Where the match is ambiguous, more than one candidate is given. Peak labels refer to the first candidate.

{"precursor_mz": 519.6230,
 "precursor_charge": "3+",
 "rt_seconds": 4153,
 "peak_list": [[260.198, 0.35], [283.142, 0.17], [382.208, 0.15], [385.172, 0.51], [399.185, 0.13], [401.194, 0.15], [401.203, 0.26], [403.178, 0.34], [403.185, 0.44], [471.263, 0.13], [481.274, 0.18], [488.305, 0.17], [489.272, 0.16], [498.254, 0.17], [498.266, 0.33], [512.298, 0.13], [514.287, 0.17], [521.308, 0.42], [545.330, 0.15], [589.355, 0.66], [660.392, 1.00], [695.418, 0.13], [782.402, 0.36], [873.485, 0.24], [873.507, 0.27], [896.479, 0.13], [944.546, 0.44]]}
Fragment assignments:
| m/z | ion |
|---|---|
| 260.198 | y2 |
| 283.142 | int. PAGG |
| 382.208 | int. PAGGV |
| 385.172 | b4-18 |
| 401.203 | int. ATID |
| 403.185 | b4 |
| 488.305 | y4 |
| 498.254 | b5-18 |
| 512.298 | y11-18^2+ |
| 521.308 | y11^2+ |
| 589.355 | y5 |
| 660.392 | y6 |
| 873.507 | y9 |
| 944.546 | y10 |
Best candidate: SDVTIPAGGVATIDIK - 0.99
PTMs: none
Monoisotopic mass: 1555.8457 Da
Error: +0.9 ppm
Backbone bonds with an ion: 8 of 15
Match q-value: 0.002

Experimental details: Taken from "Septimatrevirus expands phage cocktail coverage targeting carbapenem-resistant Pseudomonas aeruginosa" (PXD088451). Proteins were subjected to digestion with trypsin. Data acquired on timsTOF HT.